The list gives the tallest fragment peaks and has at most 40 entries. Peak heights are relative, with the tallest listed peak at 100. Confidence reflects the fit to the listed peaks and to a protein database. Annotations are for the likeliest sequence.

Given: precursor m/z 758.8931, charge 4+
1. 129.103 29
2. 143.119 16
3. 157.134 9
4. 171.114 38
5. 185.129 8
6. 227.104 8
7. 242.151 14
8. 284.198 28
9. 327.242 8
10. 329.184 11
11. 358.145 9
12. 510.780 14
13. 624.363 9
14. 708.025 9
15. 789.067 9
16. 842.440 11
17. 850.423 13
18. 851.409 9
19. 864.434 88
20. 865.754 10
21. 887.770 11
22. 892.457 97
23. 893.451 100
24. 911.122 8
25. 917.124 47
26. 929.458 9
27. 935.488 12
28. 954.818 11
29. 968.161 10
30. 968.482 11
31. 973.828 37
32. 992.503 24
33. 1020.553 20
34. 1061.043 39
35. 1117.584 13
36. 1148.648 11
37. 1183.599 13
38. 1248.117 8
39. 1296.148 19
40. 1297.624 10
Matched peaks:
143.119,a2
157.134,LA-CO internal
171.114,b2
185.129,LA internal
227.104,PE internal
242.151,GLA internal
284.198,b3
329.184,TIN internal
358.145,PEM internal
510.780,y8^2+
624.363,y10^2+
789.067,y19^3+
842.440,y14^2+
864.434,y21^3+
892.457,y7
893.451,y22^3+
917.124,y23^3+
935.488,y15^2+
954.818,y24^3+
973.828,y25^3+
992.503,y16^2+
1020.553,y8
1061.043,y17^2+
1117.584,y18^2+
1148.648,y9
1296.148,y21^2+
Assignment: IGLASPEMIHNWSYGEVKKPETINYR
Conf.: confident
Other candidates: n/a
Mods: none; Calculated mass: 3031.5226 Da; Precursor error: +6.8 ppm; Explained intensity: 82%; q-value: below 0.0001; Source protein: DNA-directed RNA polymerase subunit beta' (rpoC, A0A8S0WLQ8); Residues: 12-37; Organism: Acididesulfobacillus acetoxydans; Observed mass: 3031.543 Da; Stretches of unproven order: P6-E7, S13-E16, P20-R26

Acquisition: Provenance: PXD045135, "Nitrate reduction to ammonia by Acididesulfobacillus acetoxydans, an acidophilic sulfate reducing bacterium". This one is from Acididesulfobacillus acetoxydans. Sample details: strain: DSM 29876; material: cells; medium: anoxic basal medium with glycerol and yeast extract; time: mid-exponential phase; treatment: nitrate as electron acceptor (20 mM nitrate). Digest: trypsin. Setup: Orbitrap Exploris 480, HCD.